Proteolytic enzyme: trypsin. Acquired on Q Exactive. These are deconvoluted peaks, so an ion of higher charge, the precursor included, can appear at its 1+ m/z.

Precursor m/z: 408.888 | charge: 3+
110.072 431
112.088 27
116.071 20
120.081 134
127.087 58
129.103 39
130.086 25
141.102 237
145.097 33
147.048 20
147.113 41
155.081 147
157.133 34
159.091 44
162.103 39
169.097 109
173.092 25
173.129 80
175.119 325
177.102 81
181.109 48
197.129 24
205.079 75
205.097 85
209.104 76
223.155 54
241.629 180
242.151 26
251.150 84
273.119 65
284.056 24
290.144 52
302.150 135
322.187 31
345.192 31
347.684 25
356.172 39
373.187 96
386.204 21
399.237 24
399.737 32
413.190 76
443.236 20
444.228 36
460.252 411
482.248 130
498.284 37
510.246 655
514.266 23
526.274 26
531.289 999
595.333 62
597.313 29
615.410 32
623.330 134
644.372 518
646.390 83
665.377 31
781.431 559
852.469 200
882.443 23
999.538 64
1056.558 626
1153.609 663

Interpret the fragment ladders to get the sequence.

With m/z 408.888 and charge 3+, the precursor has a neutral mass of 1223.642 Da.

The y-ion series, read from the C-terminus, with a start of 19.018 (water plus a proton):
y1 175.119: +156.101 = R
y2 290.144: +115.025 = D
y4 460.252: +170.108 = a gap consistent with A + V, or G + L/I
y5 531.289: +71.037 = A
y6 644.372: +113.083 = L/I
y7 781.431: +137.059 = H
y8 852.469: +71.038 = A
y9 999.538: +147.069 = F
y10 1056.558: +57.020 = G
y11 1153.609: +97.051 = P
From the last y ion up to MH+: 71.04 = A

b series, read from the N-terminus, starting from a proton (1.007):
b2 169.097: +168.090 = a gap consistent with A + P
b4 373.187: +204.090 = a gap consistent with F + G
b5 444.228: +71.041 = A

These singly charged ions give only part of the sequence: APGFAHLA[gap 170.108]DR. Mass does not tell L from I, so L stands for either.

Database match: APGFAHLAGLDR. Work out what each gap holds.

Gap 170.108 -> GL (170.106)
Total: 1223.641 Da calculated, 1223.642 Da from the precursor.

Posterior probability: 0.99
Peak identities:
y1: 175.119
y2: 290.144
y4: 460.252
y5: 531.289
y6: 644.372
y7: 781.431
y8: 852.469
y9: 999.538
y10: 1056.558
y11: 1153.609
b2: 169.097
b4: 373.187
b5: 444.228
b7 2+: 347.684
y2-NH3: 273.119
y3-NH3: 386.204
y5-NH3: 514.266
a2: 141.102
a4: 345.192
int. PG-CO: 127.087
int. PG: 155.081
int. GF-CO: 177.102
int. AH-CO: 181.109
int. GF: 205.097
int. AH: 209.104
int. HL-CO: 223.155
int. LAG: 242.151
int. HL: 251.150
int. PGF: 302.150
int. AHL: 322.187
int. FAH: 356.172
int. GFAH: 413.190
int. PGFAH: 510.246
int. PGFAHL: 623.330
H immonium: 110.072
R-NH3 immonium: 112.088
F immonium: 120.081